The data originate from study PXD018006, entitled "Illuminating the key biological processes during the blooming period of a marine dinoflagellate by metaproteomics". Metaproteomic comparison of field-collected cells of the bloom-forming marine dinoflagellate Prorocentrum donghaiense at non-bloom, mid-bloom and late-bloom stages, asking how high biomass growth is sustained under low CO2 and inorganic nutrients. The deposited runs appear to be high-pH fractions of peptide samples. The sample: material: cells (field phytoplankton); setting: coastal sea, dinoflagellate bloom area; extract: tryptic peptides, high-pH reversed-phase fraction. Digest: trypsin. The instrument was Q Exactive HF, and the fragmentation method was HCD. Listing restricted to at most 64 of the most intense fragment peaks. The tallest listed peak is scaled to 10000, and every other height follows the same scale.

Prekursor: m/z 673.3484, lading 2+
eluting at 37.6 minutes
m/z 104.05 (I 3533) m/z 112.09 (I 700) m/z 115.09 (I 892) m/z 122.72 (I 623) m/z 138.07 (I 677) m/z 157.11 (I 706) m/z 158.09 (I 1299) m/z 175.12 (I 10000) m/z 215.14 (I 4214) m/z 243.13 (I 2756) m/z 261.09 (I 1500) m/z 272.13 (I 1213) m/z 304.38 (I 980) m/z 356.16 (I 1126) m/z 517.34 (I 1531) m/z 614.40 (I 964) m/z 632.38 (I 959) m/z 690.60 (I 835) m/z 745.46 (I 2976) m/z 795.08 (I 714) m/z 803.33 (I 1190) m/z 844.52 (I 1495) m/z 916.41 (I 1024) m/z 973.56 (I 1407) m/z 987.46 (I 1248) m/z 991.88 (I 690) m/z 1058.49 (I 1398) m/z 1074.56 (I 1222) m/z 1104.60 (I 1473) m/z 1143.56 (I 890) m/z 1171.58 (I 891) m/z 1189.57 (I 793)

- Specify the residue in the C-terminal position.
  Arginine (R).

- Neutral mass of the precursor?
  Result 1344.682 Da; calc: (m/z − 1.00728) × 2.

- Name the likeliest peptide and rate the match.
  RDEMAEALAALR
Probability: 99%

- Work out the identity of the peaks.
  - M immonium, 104.05
- R-NH3 immonium, 112.09
- y1-H2O, 157.11
- y1-NH3, 158.09
- y1, 175.12
- int(EM), 261.09
- b2, 272.13
- y6, 614.40
- b7, 803.33
- b8, 916.41
- b9, 987.46
- b10, 1058.49
- y10, 1074.56
- b11, 1171.58
- y11, 1189.57

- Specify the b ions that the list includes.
  b2, b7, b8, b9, b10 and b11.

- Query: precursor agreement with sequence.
  +0.2 ppm, based on a calculated m/z of 673.3483.

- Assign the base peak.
  m/z 175.12 is labelled y1, which refers to the last residue (R), charge 1+.